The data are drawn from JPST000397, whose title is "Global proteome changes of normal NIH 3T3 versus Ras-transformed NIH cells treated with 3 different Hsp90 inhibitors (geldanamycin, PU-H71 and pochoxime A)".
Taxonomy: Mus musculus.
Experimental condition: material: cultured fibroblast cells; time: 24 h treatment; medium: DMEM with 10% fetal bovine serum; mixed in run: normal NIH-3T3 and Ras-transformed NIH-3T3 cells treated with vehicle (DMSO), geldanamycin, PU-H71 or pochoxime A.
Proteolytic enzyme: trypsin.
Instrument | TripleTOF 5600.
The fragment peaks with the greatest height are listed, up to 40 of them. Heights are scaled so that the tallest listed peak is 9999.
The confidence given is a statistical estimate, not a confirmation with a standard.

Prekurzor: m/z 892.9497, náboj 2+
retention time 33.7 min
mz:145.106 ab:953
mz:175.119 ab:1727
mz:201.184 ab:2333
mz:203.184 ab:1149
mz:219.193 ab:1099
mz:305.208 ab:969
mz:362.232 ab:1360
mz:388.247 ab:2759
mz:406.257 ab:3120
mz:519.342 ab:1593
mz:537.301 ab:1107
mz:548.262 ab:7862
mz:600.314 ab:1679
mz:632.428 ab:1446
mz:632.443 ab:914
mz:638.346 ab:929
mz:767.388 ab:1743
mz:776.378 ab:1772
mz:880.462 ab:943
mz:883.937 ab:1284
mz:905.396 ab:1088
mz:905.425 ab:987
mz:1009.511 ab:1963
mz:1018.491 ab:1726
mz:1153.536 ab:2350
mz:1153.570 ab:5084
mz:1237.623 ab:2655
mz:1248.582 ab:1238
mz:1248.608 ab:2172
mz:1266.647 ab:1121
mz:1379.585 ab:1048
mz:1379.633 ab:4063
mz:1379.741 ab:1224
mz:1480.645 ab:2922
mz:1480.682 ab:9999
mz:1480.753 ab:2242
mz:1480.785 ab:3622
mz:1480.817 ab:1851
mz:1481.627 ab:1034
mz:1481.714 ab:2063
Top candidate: [iTRAQ8plex]-TMTELEIDMNQR, probability 90%
Mass error: +5.4 ppm
Matched intensity: 38%
From protein: Ubiquitin carboxyl-terminal hydrolase 5 (Usp5, P56399)
Protein's organism: Mus musculus
Residues the ladder does not order: I7-D8, M9-Q11
Interpreted peaks:
mz:145.106 ab:953 <unassigned>
mz:175.119 ab:1727 <y1>
mz:201.184 ab:2333 <unassigned>
mz:203.184 ab:1149 <unassigned>
mz:219.193 ab:1099 <unassigned>
mz:305.208 ab:969 <unassigned>
mz:362.232 ab:1360 <unassigned>
mz:388.247 ab:2759 <unassigned>
mz:406.257 ab:3120 <b1>
mz:519.342 ab:1593 <unassigned>
mz:537.301 ab:1107 <b2>
mz:548.262 ab:7862 <y4>
mz:600.314 ab:1679 <unassigned>
mz:632.428 ab:1446 <unassigned>
mz:632.443 ab:914 <unassigned>
mz:638.346 ab:929 <b3>
mz:767.388 ab:1743 <b4>
mz:776.378 ab:1772 <y6>
mz:880.462 ab:943 <b5>
mz:883.937 ab:1284 <prec-H2O++>
mz:905.396 ab:1088 <unassigned>
mz:905.425 ab:987 <y7>
mz:1009.511 ab:1963 <b6>
mz:1018.491 ab:1726 <y8>
mz:1153.536 ab:2350 <unassigned>
mz:1153.570 ab:5084 <unassigned>
mz:1237.623 ab:2655 <b8>
mz:1248.582 ab:1238 <y10>
mz:1248.608 ab:2172 <unassigned>
mz:1266.647 ab:1121 <unassigned>
mz:1379.585 ab:1048 <unassigned>
mz:1379.633 ab:4063 <y11>
mz:1379.741 ab:1224 <unassigned>
mz:1480.645 ab:2922 <unassigned>
mz:1480.682 ab:9999 <unassigned>
mz:1480.753 ab:2242 <unassigned>
mz:1480.785 ab:3622 <unassigned>
mz:1480.817 ab:1851 <unassigned>
mz:1481.627 ab:1034 <unassigned>
mz:1481.714 ab:2063 <unassigned>